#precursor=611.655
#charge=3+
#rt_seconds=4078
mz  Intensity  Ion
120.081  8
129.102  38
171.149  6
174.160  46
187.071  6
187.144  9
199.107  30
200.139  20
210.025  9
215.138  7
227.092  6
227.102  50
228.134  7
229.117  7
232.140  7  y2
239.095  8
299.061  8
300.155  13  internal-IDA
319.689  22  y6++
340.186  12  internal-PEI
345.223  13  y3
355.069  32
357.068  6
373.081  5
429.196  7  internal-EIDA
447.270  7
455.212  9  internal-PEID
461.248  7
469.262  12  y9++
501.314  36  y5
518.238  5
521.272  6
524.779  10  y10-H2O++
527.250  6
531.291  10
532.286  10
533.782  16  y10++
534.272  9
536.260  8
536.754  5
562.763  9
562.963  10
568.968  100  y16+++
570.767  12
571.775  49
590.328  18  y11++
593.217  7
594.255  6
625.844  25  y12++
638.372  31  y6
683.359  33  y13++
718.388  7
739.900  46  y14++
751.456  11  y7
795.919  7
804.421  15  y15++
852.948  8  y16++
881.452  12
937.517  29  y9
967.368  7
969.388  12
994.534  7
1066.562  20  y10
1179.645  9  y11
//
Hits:
#1 GAPEIDALEGEIHGVIGR, very high
Intensity explained: 49%; Bond coverage: 13 of 17; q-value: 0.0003

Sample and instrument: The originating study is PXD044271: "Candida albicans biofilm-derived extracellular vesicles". Source organism: Candida albicans. enzyme=trypsin. MS used: Q Exactive HF.